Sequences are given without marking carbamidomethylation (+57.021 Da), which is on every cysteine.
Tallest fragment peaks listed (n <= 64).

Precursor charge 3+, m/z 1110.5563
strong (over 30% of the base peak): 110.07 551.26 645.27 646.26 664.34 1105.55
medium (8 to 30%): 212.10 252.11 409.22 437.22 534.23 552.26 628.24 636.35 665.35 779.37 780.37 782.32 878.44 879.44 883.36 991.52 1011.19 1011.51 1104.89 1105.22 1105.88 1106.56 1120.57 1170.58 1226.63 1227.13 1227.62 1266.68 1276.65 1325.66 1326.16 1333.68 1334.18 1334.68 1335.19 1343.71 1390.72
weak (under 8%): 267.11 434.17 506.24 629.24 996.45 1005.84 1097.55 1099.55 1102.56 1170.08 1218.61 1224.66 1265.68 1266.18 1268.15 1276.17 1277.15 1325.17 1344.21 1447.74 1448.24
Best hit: no confident match
Precursor neutral mass: 3328.647 Da

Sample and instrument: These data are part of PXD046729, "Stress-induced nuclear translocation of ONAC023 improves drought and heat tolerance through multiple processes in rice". Derived from Oryza sativa. Sample conditions: strain: Zhonghua 11 (japonica); material: seedlings; extract: anti-FLAG immunoprecipitation, in-gel trypsin digest. The instrument in this experiment was LTQ Orbitrap Velos. Fragment tolerance: 0.5 m/z.